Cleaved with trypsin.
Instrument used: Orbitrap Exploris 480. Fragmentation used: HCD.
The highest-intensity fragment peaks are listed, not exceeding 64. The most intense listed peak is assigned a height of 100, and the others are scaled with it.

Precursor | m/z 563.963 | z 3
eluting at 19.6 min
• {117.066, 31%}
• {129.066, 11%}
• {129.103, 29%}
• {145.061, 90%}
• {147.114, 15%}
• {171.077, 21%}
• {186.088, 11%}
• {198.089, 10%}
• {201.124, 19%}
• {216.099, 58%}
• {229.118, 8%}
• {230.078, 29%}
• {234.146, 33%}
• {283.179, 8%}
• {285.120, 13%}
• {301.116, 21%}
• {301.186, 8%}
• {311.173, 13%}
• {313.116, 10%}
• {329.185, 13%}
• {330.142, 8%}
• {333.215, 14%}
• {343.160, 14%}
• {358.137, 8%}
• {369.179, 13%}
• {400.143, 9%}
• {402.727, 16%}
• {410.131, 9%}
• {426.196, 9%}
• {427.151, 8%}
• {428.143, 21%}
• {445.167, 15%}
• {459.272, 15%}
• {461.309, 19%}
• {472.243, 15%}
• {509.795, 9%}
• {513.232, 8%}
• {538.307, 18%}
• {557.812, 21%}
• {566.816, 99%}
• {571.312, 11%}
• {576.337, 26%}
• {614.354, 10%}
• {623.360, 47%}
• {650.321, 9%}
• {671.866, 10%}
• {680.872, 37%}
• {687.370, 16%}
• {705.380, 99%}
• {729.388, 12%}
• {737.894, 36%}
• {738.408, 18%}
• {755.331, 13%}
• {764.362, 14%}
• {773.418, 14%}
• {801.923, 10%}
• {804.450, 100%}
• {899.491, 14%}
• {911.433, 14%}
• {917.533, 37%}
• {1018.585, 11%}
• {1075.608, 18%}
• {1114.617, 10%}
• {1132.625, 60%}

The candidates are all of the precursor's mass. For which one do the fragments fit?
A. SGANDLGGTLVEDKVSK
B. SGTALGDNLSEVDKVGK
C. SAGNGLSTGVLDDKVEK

The answer is A. Match counts for b and y ions: 25 for A, 5 for B and 6 for C.

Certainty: near certain
Peak annotations: 147.11 = y1, 234.15 = y2, 333.22 = y3, 461.31 = y4, 576.34 = y5, 705.38 = y6, 804.45 = y7, 402.73 = y7²⁺, 917.53 = y8, 459.27 = y8²⁺, 1018.59 = y9, 509.80 = y9²⁺, 1075.61 = y10, 538.31 = y10²⁺, 1132.63 = y11, 566.82 = y11²⁺, 623.36 = y12²⁺, 680.87 = y13²⁺, 737.89 = y14²⁺, 773.42 = y15²⁺, 801.92 = y16²⁺, 145.06 = b2, 216.10 = b3, 330.14 = b4, 445.17 = b5, 129.10 = y1-H2O, 687.37 = y6-H2O, 1114.62 = y11-H2O, 557.81 = y11-H2O²⁺, 614.35 = y12-H2O²⁺, 671.87 = y13-H2O²⁺, 729.39 = y14-NH3²⁺, 198.09 = b3-H2O, 313.12 = b4-NH3, 428.14 = b5-NH3, 755.33 = b9-H2O, 117.07 = a2, 129.07 = internal GA, 186.09 = internal AN, 201.12 = internal DL-CO, 229.12 = internal DL, 230.08 = internal ND, 301.12 = internal AND, 329.19 = internal LGGT, 343.16 = internal NDL, 358.14 = internal GAND, 472.24 = internal VEDK